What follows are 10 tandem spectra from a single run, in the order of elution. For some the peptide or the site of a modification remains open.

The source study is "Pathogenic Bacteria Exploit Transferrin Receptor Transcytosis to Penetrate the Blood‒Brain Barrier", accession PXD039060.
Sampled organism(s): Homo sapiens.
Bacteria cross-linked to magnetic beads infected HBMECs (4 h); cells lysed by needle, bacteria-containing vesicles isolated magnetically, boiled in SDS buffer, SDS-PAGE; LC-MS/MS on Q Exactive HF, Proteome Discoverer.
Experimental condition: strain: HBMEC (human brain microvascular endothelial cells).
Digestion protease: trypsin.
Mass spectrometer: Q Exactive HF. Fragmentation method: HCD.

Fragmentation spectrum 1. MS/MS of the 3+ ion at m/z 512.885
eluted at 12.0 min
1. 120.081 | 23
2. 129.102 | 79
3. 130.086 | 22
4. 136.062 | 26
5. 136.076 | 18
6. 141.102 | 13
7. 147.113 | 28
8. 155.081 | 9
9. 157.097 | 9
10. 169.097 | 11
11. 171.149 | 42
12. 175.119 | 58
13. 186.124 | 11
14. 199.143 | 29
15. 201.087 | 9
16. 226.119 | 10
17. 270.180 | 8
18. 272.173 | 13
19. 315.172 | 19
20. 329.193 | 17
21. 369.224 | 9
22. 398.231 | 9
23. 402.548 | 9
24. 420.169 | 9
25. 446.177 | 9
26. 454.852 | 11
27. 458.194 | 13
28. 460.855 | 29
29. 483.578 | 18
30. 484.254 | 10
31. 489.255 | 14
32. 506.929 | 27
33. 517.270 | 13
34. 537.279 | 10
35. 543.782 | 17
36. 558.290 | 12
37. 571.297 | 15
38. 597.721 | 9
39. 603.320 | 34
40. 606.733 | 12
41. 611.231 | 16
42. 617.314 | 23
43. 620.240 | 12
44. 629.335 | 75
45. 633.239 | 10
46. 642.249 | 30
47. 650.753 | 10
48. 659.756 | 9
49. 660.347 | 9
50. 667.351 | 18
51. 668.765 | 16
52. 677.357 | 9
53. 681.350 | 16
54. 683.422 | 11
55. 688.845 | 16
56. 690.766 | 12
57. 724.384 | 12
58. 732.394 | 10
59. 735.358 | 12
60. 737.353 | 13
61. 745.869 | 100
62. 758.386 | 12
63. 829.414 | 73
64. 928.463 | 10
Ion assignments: 175.119 (y1) | 329.193 (y3) | 571.297 (y6) | 420.169 (y8++) | 606.733 (y12++) | 642.249 (y13++) | 690.766 (y14++) | 460.855 (y14+++) | 157.097 (b2) | 597.721 (y12-H2O++) | 633.239 (y13-H2O++) | 129.102 (a2) | 226.119 (int PAG)
Assignment: GVPAGNSDTEGGQPGR and a calcium ion in place of two protons (+37.947 Da), position not fixed by the fragments 40%

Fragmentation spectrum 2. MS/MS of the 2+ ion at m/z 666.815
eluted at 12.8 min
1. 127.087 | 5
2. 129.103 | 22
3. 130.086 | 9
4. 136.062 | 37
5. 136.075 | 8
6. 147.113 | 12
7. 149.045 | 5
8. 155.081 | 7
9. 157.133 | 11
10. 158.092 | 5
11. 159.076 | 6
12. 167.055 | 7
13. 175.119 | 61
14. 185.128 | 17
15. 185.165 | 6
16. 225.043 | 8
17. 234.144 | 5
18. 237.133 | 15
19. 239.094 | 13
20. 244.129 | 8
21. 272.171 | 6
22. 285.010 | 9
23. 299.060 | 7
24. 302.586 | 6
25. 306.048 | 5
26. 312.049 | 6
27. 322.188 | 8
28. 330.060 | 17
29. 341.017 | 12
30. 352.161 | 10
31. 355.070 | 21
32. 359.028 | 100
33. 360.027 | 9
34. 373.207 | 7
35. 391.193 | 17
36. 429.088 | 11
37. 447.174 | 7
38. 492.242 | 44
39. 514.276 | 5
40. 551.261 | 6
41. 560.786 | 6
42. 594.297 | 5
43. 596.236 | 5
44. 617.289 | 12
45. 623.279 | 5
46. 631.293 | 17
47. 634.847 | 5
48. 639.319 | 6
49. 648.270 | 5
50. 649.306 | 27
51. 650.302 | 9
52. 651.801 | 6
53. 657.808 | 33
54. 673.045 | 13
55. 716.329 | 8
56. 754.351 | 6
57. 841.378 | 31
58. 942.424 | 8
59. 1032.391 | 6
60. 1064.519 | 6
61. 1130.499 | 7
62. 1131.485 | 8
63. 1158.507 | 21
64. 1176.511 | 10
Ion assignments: 175.119 (y1) | 391.193 (y3) | 617.289 (y5) | 754.351 (y6) | 841.378 (y7) | 631.293 (y11++) | 185.128 (b2) | 492.242 (b5) | 716.329 (b7) | 942.424 (b9) | 1158.507 (b11) | 158.092 (y1-NH3) | 1032.391 (y9-NH3) | 157.133 (a2) | 1130.499 (a11) | 657.808 (prec-H2O++)
Assignment: ALVADSHPESER plus a sodium ion in place of a proton (+21.982 Da), site not determined 90%

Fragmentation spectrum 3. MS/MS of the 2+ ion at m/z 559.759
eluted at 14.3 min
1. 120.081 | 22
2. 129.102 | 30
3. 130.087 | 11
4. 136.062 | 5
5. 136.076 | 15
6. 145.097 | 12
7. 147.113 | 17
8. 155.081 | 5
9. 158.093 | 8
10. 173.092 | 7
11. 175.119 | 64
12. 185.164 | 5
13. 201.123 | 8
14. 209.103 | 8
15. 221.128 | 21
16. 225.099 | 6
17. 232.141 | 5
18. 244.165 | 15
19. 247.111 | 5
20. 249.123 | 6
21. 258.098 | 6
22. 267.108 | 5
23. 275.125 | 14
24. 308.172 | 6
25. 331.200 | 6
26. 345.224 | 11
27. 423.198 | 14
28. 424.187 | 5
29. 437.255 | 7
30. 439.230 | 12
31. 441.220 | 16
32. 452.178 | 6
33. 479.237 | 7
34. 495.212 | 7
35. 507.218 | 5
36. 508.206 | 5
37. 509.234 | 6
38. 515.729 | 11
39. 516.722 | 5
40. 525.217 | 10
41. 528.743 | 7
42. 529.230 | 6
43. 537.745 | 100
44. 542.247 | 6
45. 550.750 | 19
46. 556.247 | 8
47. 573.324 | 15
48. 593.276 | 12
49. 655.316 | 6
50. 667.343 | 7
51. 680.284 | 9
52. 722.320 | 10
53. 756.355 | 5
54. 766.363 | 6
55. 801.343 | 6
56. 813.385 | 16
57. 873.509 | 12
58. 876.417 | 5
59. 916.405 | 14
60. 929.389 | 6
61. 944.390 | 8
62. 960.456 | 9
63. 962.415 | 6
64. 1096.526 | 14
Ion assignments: 175.119 (y1) | 439.230 (y3) | 667.343 (y5) | 509.234 (y8++) | 173.092 (b2) | 452.178 (b4) | 680.284 (b6) | 944.390 (b8) | 158.093 (y1-NH3) | 801.343 (y6-NH3) | 929.389 (y7-NH3) | 155.081 (b2-H2O) | 145.097 (a2) | 916.405 (a8) | 550.750 (prec-H2O++) | 136.076 (imm(Y))
Assignment: TAQEVETYR plus a sodium ion in place of a proton (+21.982 Da), site not determined 90%

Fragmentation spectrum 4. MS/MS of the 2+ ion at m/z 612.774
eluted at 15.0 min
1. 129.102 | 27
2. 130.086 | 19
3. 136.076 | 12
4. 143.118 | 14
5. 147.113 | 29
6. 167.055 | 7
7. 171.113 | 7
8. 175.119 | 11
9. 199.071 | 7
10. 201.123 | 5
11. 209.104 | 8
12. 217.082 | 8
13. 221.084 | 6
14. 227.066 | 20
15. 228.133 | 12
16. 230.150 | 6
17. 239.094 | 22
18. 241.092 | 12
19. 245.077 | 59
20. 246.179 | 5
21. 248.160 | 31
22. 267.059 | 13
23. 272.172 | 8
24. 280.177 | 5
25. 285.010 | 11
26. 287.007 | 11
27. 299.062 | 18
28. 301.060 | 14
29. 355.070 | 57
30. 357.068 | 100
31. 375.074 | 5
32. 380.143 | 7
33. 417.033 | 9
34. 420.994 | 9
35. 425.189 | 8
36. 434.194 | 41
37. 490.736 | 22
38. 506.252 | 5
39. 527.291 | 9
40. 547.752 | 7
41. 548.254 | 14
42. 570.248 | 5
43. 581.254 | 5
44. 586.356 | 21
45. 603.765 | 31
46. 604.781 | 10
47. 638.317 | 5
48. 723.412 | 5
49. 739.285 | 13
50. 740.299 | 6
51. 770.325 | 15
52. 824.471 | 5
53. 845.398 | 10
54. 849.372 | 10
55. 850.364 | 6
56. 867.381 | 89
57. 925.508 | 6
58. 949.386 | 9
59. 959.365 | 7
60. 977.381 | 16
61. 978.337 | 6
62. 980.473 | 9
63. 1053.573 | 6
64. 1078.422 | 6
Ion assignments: 147.113 (y1) | 248.160 (y2) | 770.325 (y7) | 867.381 (y8) | 434.194 (y8++) | 980.473 (y9) | 490.736 (y9++) | 548.254 (y10++) | 245.077 (b2) | 977.381 (b9) | 1078.422 (b10) | 129.102 (y1-H2O) | 130.086 (y1-NH3) | 230.150 (y2-H2O) | 849.372 (y8-H2O) | 425.189 (y8-H2O++) | 227.066 (b2-H2O) | 959.365 (b9-H2O) | 217.082 (a2) | 949.386 (a9) | 603.765 (prec-H2O++)
Assignment: EDLPAENGETK, carrying a sodium ion in place of a proton (+21.982 Da) at an undetermined site 90%

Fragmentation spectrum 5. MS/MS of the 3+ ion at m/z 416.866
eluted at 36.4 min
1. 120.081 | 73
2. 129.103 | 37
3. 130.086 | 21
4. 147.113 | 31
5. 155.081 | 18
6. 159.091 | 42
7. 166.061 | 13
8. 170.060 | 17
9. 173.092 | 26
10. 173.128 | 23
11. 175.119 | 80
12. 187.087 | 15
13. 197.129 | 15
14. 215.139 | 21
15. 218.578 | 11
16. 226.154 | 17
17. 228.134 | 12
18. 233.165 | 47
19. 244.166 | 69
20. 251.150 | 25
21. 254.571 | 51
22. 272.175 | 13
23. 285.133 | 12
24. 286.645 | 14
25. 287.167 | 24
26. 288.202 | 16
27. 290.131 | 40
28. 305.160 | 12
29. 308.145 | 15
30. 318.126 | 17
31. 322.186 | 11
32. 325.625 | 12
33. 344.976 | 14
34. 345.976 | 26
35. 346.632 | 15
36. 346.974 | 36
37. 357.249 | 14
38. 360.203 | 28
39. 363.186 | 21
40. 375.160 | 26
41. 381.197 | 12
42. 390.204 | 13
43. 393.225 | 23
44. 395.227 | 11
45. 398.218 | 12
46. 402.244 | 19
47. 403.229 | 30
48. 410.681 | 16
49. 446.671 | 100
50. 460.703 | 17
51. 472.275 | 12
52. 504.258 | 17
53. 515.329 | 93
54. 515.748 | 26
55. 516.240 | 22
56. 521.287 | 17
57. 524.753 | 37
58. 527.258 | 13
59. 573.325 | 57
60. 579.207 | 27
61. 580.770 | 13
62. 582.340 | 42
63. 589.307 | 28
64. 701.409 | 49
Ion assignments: 147.113 (y1) | 244.166 (y2) | 357.249 (y3) | 472.275 (y4) | 524.753 (y10++) | 129.103 (y1-H2O) | 130.086 (y1-NH3) | 226.154 (y2-H2O) | 515.748 (y10-H2O++) | 516.240 (y10-NH3++) | 173.092 (a2)
Assignment: AEGPDVAVDLPK and a calcium ion in place of two protons (+37.947 Da), position not fixed by the fragments 40%

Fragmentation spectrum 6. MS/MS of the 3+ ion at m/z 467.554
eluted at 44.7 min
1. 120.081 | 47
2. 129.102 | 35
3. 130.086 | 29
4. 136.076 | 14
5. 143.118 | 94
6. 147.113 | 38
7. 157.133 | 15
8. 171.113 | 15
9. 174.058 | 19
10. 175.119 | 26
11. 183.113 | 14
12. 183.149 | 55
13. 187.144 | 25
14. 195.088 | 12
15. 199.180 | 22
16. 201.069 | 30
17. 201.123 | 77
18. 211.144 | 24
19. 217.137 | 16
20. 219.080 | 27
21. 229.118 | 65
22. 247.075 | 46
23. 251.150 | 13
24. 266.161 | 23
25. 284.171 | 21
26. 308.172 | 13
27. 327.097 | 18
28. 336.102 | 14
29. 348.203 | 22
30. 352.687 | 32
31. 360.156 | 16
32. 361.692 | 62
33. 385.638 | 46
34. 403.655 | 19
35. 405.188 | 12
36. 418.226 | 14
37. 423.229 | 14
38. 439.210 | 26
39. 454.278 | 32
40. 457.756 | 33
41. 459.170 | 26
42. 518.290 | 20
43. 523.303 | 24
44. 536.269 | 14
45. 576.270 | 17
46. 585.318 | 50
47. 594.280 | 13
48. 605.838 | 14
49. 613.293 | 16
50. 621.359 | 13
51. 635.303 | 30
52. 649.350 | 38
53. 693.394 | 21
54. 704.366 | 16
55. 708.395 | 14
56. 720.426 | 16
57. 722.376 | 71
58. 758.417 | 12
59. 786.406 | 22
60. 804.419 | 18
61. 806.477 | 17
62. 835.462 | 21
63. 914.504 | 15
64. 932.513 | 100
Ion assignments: 175.119 (y1) | 518.290 (y4) | 635.303 (y11++) | 219.080 (b2) | 201.069 (b2-H2O)
Assignment: MSVDAVEIETLR with a calcium ion in place of two protons (+37.947 Da) (unlocalised) 35%

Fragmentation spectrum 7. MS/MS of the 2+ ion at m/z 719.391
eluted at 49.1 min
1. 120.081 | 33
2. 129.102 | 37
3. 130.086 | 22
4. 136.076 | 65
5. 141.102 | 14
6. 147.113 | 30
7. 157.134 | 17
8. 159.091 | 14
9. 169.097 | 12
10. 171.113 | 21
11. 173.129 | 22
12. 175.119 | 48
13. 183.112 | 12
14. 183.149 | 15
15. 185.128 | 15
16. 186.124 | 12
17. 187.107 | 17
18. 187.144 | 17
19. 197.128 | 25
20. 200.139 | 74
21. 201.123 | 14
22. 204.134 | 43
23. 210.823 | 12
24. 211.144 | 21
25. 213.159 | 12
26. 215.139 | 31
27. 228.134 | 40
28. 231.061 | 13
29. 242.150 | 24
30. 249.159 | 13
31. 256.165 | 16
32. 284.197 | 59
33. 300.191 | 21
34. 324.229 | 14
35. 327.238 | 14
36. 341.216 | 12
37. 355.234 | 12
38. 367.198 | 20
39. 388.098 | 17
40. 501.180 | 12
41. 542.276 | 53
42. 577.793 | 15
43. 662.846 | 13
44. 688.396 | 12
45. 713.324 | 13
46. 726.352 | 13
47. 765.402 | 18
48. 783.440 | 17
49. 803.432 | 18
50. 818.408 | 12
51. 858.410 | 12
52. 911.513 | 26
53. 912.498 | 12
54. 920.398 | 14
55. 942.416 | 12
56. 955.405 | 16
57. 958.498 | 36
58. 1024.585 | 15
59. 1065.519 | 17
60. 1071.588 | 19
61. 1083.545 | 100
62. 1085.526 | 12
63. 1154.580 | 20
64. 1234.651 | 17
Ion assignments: 147.113 (y1) | 204.134 (y2) | 367.198 (y3) | 1083.545 (y9) | 542.276 (y9++) | 1154.580 (y10) | 577.793 (y10++) | 662.846 (y12++) | 171.113 (b2) | 284.197 (b3) | 355.234 (b4) | 958.498 (b9) | 1071.588 (b10) | 1234.651 (b11) | 129.102 (y1-H2O) | 130.086 (y1-NH3) | 186.124 (y2-H2O) | 187.107 (y2-NH3) | 327.238 (a4) | 242.150 (int GLA) | 136.076 (imm(Y))
Assignment: LGLAPQIQDLYGK with a sodium ion in place of a proton (+21.982 Da); the site is not settled 90%

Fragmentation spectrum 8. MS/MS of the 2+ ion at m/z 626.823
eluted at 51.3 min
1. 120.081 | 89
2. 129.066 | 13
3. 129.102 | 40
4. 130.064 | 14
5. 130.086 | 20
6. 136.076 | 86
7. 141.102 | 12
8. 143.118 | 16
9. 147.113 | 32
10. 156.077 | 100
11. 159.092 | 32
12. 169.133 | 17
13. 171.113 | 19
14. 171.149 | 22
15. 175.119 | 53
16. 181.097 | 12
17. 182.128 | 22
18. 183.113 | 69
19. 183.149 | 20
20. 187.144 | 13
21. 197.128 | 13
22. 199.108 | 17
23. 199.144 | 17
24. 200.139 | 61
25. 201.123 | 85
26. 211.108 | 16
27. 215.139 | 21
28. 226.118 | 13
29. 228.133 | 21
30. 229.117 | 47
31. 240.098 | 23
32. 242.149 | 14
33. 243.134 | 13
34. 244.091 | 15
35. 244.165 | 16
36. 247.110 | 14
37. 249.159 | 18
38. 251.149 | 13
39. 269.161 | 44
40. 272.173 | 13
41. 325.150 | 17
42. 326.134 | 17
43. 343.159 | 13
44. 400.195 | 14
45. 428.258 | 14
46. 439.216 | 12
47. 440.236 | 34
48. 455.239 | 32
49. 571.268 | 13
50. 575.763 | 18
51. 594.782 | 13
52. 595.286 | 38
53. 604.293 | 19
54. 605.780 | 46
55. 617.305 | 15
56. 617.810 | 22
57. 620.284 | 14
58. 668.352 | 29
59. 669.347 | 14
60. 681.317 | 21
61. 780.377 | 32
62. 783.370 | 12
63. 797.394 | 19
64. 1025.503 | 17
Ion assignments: 156.077 (y1) | 269.161 (y2) | 455.239 (y3) | 668.352 (y5) | 797.394 (y6) | 1025.503 (y8) | 228.133 (b2) | 343.159 (b3) | 251.149 (y2-H2O) | 211.108 (b2-NH3) | 325.150 (b3-H2O) | 326.134 (b3-NH3) | 439.216 (b4-NH3) | 681.317 (b6-H2O) | 200.139 (a2) | 617.810 (prec-H2O++) | 400.195 (int NVW) | 159.092 (imm(W))
Assignment: QVDLENVWLH 99%

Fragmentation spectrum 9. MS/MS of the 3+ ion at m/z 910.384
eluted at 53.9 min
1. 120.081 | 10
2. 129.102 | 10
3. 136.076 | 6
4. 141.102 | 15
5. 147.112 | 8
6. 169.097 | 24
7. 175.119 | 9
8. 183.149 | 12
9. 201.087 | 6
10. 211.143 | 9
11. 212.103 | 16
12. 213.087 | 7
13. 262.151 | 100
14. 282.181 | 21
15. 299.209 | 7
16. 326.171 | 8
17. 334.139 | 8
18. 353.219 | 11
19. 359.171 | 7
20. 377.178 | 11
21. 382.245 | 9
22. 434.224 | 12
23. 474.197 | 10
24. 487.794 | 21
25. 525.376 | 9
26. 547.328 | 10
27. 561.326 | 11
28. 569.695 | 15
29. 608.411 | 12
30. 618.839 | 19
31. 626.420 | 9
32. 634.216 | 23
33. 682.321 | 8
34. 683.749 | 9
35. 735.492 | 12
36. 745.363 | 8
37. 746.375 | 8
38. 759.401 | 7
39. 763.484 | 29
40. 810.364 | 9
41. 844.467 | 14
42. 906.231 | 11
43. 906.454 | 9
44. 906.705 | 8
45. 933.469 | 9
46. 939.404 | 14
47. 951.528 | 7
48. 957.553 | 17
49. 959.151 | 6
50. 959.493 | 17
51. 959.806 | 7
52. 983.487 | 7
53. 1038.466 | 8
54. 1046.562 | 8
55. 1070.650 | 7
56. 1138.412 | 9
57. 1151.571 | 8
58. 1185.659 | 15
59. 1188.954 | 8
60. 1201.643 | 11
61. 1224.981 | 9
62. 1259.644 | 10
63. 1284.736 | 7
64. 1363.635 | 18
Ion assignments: 147.112 (y1) | 434.224 (y4) | 810.364 (y7) | 939.404 (y8) | 1038.466 (y9) | 1363.635 (y12) | 682.321 (y12++) | 1188.954 (y21++) | 169.097 (b2) | 282.181 (b3) | 353.219 (b4) | 129.102 (y1-H2O) | 141.102 (a2) | 326.171 (int EVP) | 120.081 (imm(F))
Assignment: APLATGEDDDDEVPDLVENFDEASK, carrying a calcium ion in place of two protons (+37.947 Da) at an undetermined site 40%

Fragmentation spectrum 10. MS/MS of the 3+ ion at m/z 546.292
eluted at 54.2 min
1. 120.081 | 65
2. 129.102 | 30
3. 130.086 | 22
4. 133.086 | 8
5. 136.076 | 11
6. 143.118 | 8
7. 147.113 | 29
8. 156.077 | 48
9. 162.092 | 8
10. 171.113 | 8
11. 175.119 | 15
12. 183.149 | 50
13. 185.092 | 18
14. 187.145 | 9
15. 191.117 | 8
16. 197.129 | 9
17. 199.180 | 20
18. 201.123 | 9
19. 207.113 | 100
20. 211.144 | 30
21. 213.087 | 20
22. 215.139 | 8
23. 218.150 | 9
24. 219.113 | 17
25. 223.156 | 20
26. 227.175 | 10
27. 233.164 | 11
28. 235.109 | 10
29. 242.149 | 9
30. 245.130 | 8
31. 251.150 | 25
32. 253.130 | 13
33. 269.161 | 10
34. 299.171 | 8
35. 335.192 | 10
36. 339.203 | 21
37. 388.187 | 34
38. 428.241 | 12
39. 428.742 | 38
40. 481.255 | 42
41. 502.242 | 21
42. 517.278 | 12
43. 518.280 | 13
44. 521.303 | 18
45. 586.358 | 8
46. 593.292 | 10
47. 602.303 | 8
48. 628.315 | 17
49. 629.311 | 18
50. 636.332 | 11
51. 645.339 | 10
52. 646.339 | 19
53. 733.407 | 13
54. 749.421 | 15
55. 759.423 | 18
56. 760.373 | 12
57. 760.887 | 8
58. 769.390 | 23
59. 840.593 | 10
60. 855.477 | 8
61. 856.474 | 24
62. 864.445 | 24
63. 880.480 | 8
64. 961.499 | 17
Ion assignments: 147.113 (y1) | 335.192 (y3) | 521.303 (y5) | 769.390 (y14++) | 130.086 (y1-NH3) | 760.887 (y14-NH3++) | 129.102 (a2)
Assignment: VGIQLPEVELSVSTK and a potassium ion in place of a proton (+37.956 Da), position not fixed by the fragments 30%